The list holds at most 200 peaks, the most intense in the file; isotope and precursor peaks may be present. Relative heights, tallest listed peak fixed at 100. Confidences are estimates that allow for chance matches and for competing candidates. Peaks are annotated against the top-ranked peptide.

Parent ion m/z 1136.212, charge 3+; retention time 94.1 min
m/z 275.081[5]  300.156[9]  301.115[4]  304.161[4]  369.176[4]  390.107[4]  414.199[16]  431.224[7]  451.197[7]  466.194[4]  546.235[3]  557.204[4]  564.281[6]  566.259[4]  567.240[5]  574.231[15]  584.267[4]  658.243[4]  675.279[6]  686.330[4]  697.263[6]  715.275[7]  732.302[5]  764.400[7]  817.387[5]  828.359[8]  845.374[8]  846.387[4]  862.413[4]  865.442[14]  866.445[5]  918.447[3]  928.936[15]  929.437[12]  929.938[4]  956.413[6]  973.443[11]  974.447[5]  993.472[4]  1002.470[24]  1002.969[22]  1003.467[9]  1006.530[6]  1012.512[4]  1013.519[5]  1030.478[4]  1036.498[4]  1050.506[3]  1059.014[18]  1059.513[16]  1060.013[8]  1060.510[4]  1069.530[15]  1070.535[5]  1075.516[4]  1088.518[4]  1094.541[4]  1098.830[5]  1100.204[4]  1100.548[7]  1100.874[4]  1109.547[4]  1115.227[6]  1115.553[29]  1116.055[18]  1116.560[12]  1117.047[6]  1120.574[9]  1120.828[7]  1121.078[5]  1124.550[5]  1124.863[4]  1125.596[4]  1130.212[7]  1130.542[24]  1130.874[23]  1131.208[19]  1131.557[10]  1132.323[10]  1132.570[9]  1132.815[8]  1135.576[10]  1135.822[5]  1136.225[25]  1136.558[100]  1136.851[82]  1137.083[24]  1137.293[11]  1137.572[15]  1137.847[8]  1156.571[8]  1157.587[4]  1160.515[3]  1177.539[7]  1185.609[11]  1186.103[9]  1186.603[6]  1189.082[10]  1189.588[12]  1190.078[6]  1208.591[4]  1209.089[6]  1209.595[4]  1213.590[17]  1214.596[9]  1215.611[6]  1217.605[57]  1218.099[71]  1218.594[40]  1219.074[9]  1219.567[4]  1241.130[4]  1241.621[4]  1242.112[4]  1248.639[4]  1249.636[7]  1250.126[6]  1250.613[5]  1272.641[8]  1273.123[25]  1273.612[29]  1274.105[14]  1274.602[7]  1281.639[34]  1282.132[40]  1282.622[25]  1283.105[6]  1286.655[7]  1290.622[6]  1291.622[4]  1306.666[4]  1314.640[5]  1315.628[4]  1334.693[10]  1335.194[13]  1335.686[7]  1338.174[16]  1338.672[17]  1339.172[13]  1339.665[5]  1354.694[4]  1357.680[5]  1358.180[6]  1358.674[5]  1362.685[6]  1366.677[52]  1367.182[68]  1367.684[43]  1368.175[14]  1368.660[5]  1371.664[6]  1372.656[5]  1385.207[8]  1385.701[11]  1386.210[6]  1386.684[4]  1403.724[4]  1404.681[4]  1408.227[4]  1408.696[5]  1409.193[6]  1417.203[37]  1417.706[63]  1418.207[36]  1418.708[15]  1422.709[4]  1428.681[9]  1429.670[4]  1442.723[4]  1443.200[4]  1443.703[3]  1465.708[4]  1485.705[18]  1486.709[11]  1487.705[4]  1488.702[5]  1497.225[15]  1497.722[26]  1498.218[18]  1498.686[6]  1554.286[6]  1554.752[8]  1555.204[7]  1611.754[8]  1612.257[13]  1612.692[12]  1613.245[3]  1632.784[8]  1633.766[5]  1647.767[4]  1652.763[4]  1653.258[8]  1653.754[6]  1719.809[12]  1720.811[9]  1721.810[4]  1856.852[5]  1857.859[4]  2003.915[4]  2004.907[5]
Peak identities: [(1218.099, "y23²⁺ iso1"), (1367.182, "y26²⁺ iso1"), (1417.706, "y27²⁺ iso1"), (1217.605, "y23²⁺"), (1366.677, "y26²⁺"), (1367.684, "y26²⁺ iso2"), (1282.132, "y24²⁺ iso1"), (1218.594, "y23²⁺ iso2"), (1417.203, "y27²⁺"), (1418.207, "y27²⁺ iso2"), (1281.639, "y24²⁺"), (1115.553, "y21²⁺"), (1497.722, "y28²⁺ iso1"), (1273.123, "y24-NH3²⁺"), (1002.470, "y19²⁺"), (1130.542, "parent-NH3³⁺"), (1130.874, "parent-NH3³⁺ iso1"), (1002.969, "y19²⁺ iso1"), (1131.208, "parent-NH3³⁺ iso2"), (1485.705, "y15"), (1116.055, "y21²⁺ iso1"), (1059.014, "y20²⁺"), (1498.218, "y28²⁺ iso2"), (1338.672, "y25²⁺ iso1"), (1213.590, "y11"), (1059.513, "y20²⁺ iso1"), (414.199, "b4"), (1338.174, "y25²⁺"), (1418.708, "y27²⁺ iso3"), (928.936, "y18²⁺"), (1497.225, "y28²⁺"), (574.231, "b5"), (1069.530, "y9"), (1368.175, "y26²⁺ iso3"), (865.442, "y7"), (1339.172, "y25²⁺ iso2"), (1612.257, "y30²⁺ iso1"), (929.437, "y18²⁺ iso1"), (1719.809, "y17"), (1189.588, "y22²⁺ iso1"), (1116.560, "y21²⁺ iso2"), (973.443, "b9"), (1385.701, "y27-CH4SO²⁺ iso1"), (1185.609, "y23-CH4SO²⁺"), (1486.709, "y15 iso1"), (1189.082, "y22²⁺"), (1720.811, "y17 iso1"), (1003.467, "y19²⁺ iso2"), (1214.596, "y11 iso1"), (1428.681, "y14"), (300.156, "b3"), (1186.103, "y23-CH4SO²⁺ iso1"), (1611.754, "y30²⁺"), (828.359, "b8-NH3"), (1272.641, "y24-H2O²⁺"), (1632.784, "y16"), (1060.013, "y20²⁺ iso2"), (1156.571, "y10"), (845.374, "b8"), (1385.207, "y27-CH4SO²⁺"), (1177.539, "b11"), (1130.212, "parent-H2O³⁺"), (764.400, "y6"), (715.275, "b7-NH3"), (451.197, "y3"), (1249.636, "y24-CH4SO²⁺"), (1186.603, "y23-CH4SO²⁺ iso2"), (564.281, "y4"), (956.413, "b9-NH3"), (1290.622, "b12"), (675.279, "b6"), (1209.089, "y23-H2O²⁺ iso1"), (1386.210, "y27-CH4SO²⁺ iso2"), (1358.180, "y26-H2O²⁺ iso1"), (1371.664, "y13"), (1409.193, "y27-NH3²⁺ iso1"), (1408.696, "y27-NH3²⁺"), (974.447, "b9 iso1"), (1856.852, "y18"), (1358.674, "y26-H2O²⁺ iso2"), (817.387, "a8"), (1488.702, "y28-NH3²⁺"), (1314.640, "y12"), (732.302, "b7"), (2004.907, "y19 iso1"), (1339.665, "y25²⁺ iso3"), (1013.519, "y8 iso1"), (866.445, "y7 iso1"), (1372.656, "y13 iso1"), (1357.680, "y26-H2O²⁺"), (1070.535, "y9 iso1"), (275.081, "int NC[Carbamidomethyl]"), (557.204, "b5-NH3"), (1012.512, "y8"), (658.243, "b6-NH3"), (1291.622, "b12 iso1"), (993.472, "y19-H2O²⁺"), (1208.591, "y23-H2O²⁺"), (1036.498, "y29³⁺"), (1030.478, "b10"), (301.115, "int ADN"), (1088.518, "b21-H2O²⁺"), (1487.705, "y15 iso2"), (929.938, "y18²⁺ iso2"), (686.330, "y13²⁺"), (1060.510, "y20²⁺ iso3"), (304.161, "y2"), (1209.595, "y23-H2O²⁺ iso2"), (1386.684, "b13-NH3"), (2003.915, "y19"), (390.107, "int DNC[Carbamidomethyl]"), (1857.859, "y18 iso1"), (1721.810, "y17 iso2"), (546.235, "a5"), (1160.515, "b11-NH3"), (1050.506, "y20-NH3²⁺")]
Leading candidate: LADNC[Carbamidomethyl]TGLQGFLIFHSFGGGTGSGFTSLLM[Oxidation]ER (near certain, 99%)
Modifications: carbamidomethylation on C5 and oxidation on M30
Calculated monoisotopic mass: 3405.6122 Da
Cleavages seen: 28 of 31
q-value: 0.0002
Protein match: Splicing factor 3B subunit 4 (WBGene00112300, A0A2A6D3X6)
Protein positions: 155-186
Taxon: Pristionchus pacificus
Measured neutral mass: 3405.614 Da
Residues the ladder does not order: L1-A2, S27-L28, E31-R32

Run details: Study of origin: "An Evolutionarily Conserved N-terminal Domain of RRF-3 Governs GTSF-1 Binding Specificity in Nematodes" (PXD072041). The study covers Caenorhabditis briggsae and Pristionchus pacificus. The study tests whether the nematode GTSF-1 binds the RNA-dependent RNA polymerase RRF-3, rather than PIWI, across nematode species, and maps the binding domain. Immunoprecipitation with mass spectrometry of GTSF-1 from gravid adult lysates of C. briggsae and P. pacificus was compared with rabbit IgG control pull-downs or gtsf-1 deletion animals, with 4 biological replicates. Sample conditions: material: whole animals (gravid adults); genotype: wild type; treatment: IgG control (rabbit IgG); time: adult; extract: immunoprecipitation. For digestion, trypsin was used. Acquisition details: instrument Q Exactive Plus, fragmentation HCD.